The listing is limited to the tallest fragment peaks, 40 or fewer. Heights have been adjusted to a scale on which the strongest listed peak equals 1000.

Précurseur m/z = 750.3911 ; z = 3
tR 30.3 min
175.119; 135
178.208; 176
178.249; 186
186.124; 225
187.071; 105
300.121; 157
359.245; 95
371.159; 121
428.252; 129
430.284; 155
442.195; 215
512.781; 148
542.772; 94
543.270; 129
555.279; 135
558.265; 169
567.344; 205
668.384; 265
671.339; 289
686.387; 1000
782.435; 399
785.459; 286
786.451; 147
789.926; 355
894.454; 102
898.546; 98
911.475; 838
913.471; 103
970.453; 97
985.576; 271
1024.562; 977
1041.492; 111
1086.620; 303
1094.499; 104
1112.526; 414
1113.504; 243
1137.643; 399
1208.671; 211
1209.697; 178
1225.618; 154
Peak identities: 175.12 (y1) | 186.12 (internal GK) | 187.07 (internal DA) | 300.12 (internal PSD) | 359.25 (y3) | 371.16 (internal APSD) | 428.25 (b4) | 430.28 (y4) | 442.20 (internal PSDAA) | 512.78 (y9++) | 543.27 (b5) | 555.28 (internal PSDAAI) | 567.34 (y5) | 668.38 (y6) | 671.34 (b7) | 782.44 (y7) | 789.93 (y15++) | 894.45 (y8-NH3) | 911.48 (y8) | 970.45 (b10) | 1024.56 (y9) | 1041.49 (b11) | 1094.50 (b12-H2O) | 1112.53 (b12) | 1137.64 (y10) | 1208.67 (y11) | 1225.62 (b13)
Interpretation: IGKEDGAPSDAAILENTHALAR
Reliability: very strong
Also possible: none
Chemical formula: C95H157N29O34 | Theoretical neutral mass: 2248.1448 Da | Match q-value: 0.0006 | Neutral mass: 2248.151 Da
Probable second peptide in the scan: GDIQTSLVPSAGGGLK (2+, m/z 750.41): 686.39 (y8) | 785.46 (y9) | 898.55 (y10) | 985.58 (y11) | 1086.62 (y12)

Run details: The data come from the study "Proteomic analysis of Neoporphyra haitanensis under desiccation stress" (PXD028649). The sample material stems from Pyropia haitanensis. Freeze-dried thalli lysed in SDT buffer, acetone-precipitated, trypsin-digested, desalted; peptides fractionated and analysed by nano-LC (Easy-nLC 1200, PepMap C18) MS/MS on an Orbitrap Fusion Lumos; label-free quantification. The digest was prepared with trypsin. Instrument used: Orbitrap Fusion Lumos. Fragmentation used: HCD.